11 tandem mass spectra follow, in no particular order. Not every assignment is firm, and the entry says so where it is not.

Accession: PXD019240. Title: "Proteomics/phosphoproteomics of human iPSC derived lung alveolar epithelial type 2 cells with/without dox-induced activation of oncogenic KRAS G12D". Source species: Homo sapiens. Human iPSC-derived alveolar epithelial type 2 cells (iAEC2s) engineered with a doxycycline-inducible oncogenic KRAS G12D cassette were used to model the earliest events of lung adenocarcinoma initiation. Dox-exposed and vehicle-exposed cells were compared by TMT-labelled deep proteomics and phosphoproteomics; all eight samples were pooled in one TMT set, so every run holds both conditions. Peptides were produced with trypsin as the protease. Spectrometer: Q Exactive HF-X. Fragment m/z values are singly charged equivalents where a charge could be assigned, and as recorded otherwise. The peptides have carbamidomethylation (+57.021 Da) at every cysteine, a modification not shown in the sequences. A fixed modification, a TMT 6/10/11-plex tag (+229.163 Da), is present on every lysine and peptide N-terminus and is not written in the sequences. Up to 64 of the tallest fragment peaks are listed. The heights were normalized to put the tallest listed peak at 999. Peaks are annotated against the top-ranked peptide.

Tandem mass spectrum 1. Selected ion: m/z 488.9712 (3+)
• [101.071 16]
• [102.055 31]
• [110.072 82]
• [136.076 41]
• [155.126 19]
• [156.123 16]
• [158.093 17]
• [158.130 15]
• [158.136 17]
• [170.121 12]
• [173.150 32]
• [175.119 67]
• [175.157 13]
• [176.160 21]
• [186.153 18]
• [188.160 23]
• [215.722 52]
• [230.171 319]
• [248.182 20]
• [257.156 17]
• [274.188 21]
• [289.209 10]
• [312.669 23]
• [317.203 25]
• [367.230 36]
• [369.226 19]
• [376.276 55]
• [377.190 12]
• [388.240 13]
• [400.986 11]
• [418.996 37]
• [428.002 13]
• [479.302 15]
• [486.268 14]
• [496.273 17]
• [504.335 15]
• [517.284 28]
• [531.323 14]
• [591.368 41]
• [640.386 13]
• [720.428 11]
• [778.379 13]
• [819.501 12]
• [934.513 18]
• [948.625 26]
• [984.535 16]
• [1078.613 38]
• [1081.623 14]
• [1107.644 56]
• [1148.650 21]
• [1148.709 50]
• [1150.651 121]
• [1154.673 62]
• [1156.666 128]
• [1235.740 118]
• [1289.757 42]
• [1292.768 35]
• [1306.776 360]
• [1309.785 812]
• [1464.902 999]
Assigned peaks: y1 376.276; y2 504.335; y3 591.368; y4 948.625; y6 1148.709; b1 317.203; b2 388.240; b3 517.284; a1 289.209; precursor 1464.902; imm. Q 101.071; imm. E 102.055; whole tag 230.171
Shortlist:
1. SAEKSQK | fairly confident, 90%
Mods: only the fixed ones; Formula: C55[13C]12H116N13[15N]3O19; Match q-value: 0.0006; From protein: Spectrin alpha chain, non-erythrocytic 1 (SPTAN1, Q13813); Location: 1647-1653; Precursor neutral mass: 1463.892 Da

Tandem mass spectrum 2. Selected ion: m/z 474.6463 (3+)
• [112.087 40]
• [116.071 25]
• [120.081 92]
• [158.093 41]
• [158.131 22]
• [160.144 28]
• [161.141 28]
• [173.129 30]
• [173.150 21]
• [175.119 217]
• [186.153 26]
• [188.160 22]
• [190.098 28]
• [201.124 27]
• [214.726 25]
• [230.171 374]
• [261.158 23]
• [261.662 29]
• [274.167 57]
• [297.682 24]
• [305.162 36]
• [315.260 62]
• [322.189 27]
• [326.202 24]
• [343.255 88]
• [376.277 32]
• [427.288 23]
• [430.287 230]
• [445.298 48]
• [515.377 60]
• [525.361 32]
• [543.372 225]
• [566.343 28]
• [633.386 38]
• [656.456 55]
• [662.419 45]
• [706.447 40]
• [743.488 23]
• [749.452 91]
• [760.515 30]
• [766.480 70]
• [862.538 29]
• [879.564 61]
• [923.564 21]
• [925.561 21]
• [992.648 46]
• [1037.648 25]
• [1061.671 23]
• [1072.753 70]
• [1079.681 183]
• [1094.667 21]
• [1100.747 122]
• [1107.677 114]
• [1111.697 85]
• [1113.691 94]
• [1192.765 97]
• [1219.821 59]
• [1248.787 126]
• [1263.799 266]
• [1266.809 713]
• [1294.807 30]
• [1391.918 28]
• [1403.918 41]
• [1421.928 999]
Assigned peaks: y1 175.119; y2 322.189; y4 766.480; y5 879.564; y6 992.648; y7 1079.681; b1 343.255; b2 430.287; b3 543.372; b4 656.456; b5 743.488; b6 1100.747; y1-NH3 158.093; y2-NH3 305.162; y3-NH3 662.419; y4-NH3 749.452; y5-NH3 862.538; y7-H2O 1061.671; b3-H2O 525.361; a1 315.260; a3 515.377; a6 1072.753; precursor 1421.928; imm. R-NH3 112.087; imm. F 120.081; whole tag 230.171
Shortlist:
1. LSLISKFR | tentative, 55%
2. ISLLSKFR | tentative, 40%
Mass alone cannot separate the I and L versions.
Precursor neutral mass: 1420.917 Da

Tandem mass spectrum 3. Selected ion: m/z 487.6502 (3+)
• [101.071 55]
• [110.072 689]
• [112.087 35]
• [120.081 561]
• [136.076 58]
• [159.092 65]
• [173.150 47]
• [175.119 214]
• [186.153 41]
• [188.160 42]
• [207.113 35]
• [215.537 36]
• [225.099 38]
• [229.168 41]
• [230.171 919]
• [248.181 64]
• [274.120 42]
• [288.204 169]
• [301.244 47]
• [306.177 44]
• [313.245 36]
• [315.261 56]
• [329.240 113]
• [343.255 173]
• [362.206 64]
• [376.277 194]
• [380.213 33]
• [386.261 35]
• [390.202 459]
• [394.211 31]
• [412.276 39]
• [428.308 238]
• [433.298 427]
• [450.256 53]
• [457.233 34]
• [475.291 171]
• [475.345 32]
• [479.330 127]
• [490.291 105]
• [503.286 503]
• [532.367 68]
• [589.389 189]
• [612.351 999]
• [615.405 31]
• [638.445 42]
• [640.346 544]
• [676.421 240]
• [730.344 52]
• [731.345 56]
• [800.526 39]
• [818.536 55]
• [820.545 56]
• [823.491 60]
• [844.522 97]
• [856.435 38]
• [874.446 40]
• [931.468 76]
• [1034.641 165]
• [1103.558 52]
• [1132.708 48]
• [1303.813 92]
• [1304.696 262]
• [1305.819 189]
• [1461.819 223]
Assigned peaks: y1 175.119; y7 1132.708; b1 329.240; b2 428.308; b4 638.445; a1 301.244; imm. Q 101.071; imm. R-NH3 112.087; imm. Y 136.076; whole tag 230.171
Shortlist:
1. VVPLQYKR | fairly confident, 90%
Mods: only the fixed ones; Formula: C63[13C]8H119N15[15N]2O15; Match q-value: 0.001; From protein: Beta-galactosidase-1-like protein 2 (GLB1L2, Q8IW92); Location: 182-189; Precursor neutral mass: 1459.929 Da

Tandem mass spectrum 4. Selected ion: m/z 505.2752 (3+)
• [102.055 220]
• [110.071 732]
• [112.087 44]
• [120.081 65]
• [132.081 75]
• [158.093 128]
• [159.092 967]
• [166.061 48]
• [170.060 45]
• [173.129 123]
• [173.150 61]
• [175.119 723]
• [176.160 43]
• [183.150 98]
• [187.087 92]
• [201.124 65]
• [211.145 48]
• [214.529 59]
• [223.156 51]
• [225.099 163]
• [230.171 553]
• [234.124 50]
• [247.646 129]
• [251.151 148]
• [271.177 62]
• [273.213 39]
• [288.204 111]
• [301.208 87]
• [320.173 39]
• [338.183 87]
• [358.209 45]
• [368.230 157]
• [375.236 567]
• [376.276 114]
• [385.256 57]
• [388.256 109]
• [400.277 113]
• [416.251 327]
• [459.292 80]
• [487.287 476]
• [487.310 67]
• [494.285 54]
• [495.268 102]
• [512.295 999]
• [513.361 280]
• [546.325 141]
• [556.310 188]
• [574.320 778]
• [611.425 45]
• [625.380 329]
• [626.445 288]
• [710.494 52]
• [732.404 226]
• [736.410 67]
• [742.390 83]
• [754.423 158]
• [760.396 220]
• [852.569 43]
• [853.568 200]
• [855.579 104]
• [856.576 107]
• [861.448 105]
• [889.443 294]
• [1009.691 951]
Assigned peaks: y1 175.119; y2 288.204; y3 375.236; y4 512.295; y5 625.380; y6 754.423; b1 416.251; b2 487.287; b3 574.320; b4 760.396; b5 889.443; y1-NH3 158.093; y2-NH3 271.177; y3-NH3 358.209; y4-H2O 494.285; y4-NH3 495.268; y4-H2O++ 247.646; y6-H2O 736.410; b3-H2O 556.310; b4-H2O 742.390; a1 388.256; a2 459.292; a3 546.325; a4 732.404; a5 861.448; int. SL-CO 173.129; int. SL 201.124; int. LH-CO 223.156; int. HS 225.099; int. LH 251.151; int. LHS-H2O 320.173; int. LHS 338.183; imm. E 102.055; imm. H 110.071; imm. R-NH3 112.087; imm. W 159.092; whole tag 230.171
Shortlist:
1. WASWELHSLR | confident, 99%
Mods: only the fixed ones; Formula: C68[13C]4H105N18[15N]O17; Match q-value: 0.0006; From protein: Zinc finger protein 24 (ZNF24, P17028); Location: 178-187; Precursor neutral mass: 1512.804 Da

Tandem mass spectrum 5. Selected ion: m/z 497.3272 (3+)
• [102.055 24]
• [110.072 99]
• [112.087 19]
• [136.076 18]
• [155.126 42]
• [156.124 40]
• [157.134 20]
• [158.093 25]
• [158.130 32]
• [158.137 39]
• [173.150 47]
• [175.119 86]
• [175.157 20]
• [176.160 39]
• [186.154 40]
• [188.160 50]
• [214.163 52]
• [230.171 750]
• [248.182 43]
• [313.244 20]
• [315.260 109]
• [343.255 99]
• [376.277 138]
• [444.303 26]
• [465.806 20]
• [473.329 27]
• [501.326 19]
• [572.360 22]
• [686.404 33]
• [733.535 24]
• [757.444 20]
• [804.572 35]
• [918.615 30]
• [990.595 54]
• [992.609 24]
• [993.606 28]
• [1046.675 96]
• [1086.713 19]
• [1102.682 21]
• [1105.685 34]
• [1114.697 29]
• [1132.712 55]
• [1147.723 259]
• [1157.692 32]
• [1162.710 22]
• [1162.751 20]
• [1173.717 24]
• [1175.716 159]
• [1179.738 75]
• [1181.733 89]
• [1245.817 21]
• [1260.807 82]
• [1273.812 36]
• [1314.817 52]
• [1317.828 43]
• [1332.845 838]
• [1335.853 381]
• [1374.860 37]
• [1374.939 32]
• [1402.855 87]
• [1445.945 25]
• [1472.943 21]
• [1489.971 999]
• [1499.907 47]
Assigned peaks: y1 376.277; y2 733.535; y3 804.572; y4 918.615; y6 1046.675; y7 1147.723; b1 343.255; b2 444.303; b3 501.326; b4 572.360; b5 686.404; b6 757.444; b7 1114.697; a1 315.260; a3 473.329; a7 1086.713; precursor 1489.971; whole tag 230.171
Shortlist:
1. ITGANAKK | confident, 99%
Mods: only the fixed ones; Formula: C58[13C]12H123N14[15N]3O17; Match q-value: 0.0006; Precursor neutral mass: 1488.960 Da

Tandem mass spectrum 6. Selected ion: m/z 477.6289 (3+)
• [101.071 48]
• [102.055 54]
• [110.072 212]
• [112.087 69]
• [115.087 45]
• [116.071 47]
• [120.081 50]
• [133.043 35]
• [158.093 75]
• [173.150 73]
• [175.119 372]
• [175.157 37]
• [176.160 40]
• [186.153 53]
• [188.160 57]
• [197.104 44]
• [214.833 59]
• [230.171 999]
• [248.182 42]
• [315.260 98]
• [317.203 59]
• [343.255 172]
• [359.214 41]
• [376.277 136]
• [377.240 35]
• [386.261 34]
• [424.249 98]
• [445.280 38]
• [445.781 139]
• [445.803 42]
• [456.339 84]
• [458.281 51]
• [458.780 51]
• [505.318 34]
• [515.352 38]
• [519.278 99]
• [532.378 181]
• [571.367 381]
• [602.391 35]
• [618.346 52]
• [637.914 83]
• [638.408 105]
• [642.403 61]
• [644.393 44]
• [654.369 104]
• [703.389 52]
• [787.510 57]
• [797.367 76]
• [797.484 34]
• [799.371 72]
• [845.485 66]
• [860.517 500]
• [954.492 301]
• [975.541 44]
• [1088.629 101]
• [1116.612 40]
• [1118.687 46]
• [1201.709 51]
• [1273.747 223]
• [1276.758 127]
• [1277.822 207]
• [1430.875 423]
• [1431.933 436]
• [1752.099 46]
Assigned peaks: y1 175.119; y2 532.378; y5 860.517; y6 975.541; y7 1088.629; b1 343.255; b2 456.339; b3 571.367; b4 642.403; y1-NH3 158.093; y2-NH3 515.352; y3-NH3 644.393; a1 315.260; precursor 1430.875; imm. Q 101.071; imm. E 102.055; imm. R-NH3 112.087; whole tag 230.171
Shortlist:
1. IIDAQEKR | confident, 99%
Mods: only the fixed ones; Formula: C57[13C]8H113N15[15N]2O18; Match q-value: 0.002; Precursor neutral mass: 1429.865 Da

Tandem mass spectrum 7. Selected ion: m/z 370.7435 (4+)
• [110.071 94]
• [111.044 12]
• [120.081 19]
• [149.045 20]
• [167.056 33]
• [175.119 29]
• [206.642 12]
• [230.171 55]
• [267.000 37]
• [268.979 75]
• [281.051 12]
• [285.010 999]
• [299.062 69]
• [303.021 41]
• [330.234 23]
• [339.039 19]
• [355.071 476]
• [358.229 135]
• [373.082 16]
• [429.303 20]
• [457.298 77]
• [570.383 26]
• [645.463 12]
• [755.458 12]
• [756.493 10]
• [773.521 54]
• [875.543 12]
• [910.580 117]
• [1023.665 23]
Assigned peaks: y1 175.119; y3 645.463; y4 773.521; y5 910.580; y6 1023.665; b1 358.229; b2 457.298; b3 570.383; y4-NH3 756.493; a1 330.234; a2 429.303; imm. H 110.071; whole tag 230.171
Shortlist:
1. QVLHQLKR | confident, 99%
Mods: only the fixed ones; Formula: C61[13C]8H120N18[15N]2O15; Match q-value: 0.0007; From protein: Centromere/kinetochore protein zw10 homolog (ZW10, O43264); Location: 628-635; Precursor neutral mass: 1478.945 Da

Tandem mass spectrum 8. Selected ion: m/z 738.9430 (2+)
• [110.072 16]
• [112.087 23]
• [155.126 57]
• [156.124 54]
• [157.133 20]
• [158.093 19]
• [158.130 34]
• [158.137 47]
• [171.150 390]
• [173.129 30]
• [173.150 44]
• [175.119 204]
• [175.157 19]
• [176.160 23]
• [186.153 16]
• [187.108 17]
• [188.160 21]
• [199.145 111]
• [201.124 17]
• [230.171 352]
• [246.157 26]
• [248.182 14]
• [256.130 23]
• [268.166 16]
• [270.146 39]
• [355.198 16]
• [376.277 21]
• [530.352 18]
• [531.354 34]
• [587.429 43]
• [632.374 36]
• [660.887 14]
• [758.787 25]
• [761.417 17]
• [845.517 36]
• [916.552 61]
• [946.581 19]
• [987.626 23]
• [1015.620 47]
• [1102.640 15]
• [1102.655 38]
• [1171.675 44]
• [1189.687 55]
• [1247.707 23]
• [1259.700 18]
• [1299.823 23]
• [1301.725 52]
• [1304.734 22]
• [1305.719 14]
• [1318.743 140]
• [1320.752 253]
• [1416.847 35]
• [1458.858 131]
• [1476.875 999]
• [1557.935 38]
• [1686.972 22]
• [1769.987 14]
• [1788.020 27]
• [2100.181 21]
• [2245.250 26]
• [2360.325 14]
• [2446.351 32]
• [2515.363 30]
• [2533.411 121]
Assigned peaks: y1 175.119; y6 632.374; y7 761.417; b1 587.429; b3 845.517; b4 916.552; b5 1015.620; b6 1102.655; b7 1189.687; y1-NH3 158.093; b7-H2O 1171.675; a5 987.626; precursor 1476.875; imm. R-NH3 112.087; whole tag 230.171
Shortlist:
1. KEEAVSSLR | fairly confident, 90%
Mods: only the fixed ones; Formula: C58[13C]8H115N15[15N]2O20; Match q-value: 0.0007; From protein: Centrosomal protein of 131 kDa (CEP131, Q9UPN4); Location: 1047-1055; Precursor neutral mass: 1475.871 Da

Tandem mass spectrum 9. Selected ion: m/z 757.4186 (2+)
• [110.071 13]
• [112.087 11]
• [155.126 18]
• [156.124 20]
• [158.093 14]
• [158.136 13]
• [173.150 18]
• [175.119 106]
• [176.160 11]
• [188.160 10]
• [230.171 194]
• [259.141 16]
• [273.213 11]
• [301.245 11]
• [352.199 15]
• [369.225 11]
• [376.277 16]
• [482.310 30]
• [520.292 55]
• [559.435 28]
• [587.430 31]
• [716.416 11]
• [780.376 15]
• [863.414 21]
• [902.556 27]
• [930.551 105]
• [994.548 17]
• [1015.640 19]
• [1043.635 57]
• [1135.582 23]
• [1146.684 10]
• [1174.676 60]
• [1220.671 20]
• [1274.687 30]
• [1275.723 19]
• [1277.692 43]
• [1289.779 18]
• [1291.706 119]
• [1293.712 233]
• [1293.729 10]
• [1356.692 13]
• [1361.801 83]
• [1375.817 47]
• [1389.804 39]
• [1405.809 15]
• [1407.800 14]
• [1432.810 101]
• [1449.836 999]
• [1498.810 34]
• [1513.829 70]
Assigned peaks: y1 175.119; y4 520.292; y6 780.376; b1 587.430; b4 994.548; y1-NH3 158.093; y2-NH3 259.141; y7-CH4SO 863.414; b4-CH4SO 930.551; b5-CH4SO 1043.635; b6-CH4SO 1174.676; b6-H2O 1220.671; b7-CH4SO 1275.723; a1 559.435; precursor 1513.829; imm. R-NH3 112.087; whole tag 230.171
Shortlist:
1. KM[Oxidation]MEIMTR | fairly confident, 85%
2. none of these | doubtful, 15%
Mods: oxidation on M2; Formula: C58[13C]8H118N14[15N]2O17S3; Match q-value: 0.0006; From protein: Small ribosomal subunit protein eS1 (RPS3A, P61247); Location: 167-174; Precursor neutral mass: 1512.823 Da

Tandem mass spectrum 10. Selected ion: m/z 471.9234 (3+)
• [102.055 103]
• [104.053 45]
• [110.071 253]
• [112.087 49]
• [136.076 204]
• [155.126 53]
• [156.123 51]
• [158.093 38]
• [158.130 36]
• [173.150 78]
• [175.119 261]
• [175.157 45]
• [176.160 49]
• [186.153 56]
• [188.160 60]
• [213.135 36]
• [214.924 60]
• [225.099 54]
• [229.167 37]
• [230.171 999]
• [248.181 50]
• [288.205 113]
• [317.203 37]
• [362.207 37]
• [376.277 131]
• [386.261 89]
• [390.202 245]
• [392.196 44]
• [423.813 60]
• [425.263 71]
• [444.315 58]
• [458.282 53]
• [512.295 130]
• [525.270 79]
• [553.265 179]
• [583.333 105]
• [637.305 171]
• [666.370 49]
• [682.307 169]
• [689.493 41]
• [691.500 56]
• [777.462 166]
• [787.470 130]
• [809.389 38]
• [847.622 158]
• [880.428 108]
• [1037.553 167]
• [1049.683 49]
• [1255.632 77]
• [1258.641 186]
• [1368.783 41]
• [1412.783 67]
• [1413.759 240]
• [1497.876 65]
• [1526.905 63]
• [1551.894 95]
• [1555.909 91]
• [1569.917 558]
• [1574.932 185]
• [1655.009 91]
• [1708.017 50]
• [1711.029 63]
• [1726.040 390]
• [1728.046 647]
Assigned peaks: y1 175.119; y4 777.462; b3 637.305; y1-NH3 158.093; precursor 1413.759; imm. E 102.055; imm. M 104.053; imm. R-NH3 112.087; imm. Y 136.076; whole tag 230.171
Shortlist:
1. YEDMKNR | leaning, 75%
2. none of these | doubtful, 25%
Precursor neutral mass: 1412.748 Da

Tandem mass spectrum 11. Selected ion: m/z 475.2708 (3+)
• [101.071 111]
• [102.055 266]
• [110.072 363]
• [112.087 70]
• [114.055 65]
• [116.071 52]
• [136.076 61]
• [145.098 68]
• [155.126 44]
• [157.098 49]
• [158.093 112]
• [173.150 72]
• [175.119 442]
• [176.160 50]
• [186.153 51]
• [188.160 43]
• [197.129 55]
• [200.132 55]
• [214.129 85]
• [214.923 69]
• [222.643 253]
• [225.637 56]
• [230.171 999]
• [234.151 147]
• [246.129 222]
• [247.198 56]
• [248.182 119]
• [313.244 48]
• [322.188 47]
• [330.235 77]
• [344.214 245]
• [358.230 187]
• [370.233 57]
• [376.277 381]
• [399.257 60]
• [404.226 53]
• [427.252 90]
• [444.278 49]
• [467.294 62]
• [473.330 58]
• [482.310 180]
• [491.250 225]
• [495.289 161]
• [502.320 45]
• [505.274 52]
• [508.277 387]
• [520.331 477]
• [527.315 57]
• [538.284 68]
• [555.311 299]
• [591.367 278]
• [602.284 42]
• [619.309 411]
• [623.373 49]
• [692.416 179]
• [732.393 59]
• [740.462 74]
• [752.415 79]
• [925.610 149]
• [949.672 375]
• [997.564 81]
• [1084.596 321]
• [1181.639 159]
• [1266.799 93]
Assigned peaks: y1 376.277; y3 520.331; y4 591.367; y5 692.416; b1 344.214; b2 491.250; b3 619.309; b4 732.393; y3-H2O 502.320; b2-CH4SO 427.252; b3-CH4SO 555.311; b3-NH3 602.284; imm. Q 101.071; whole tag 230.171
Shortlist:
1. NM[Oxidation]QLTAGSK | confident, 99%
Mods: oxidation on M2; Formula: C54[13C]8H108N14[15N]2O19S; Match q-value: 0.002; From protein: Pre-mRNA-splicing factor SPF27 (BCAS2, O75934); Location: 169-177; Precursor neutral mass: 1422.791 Da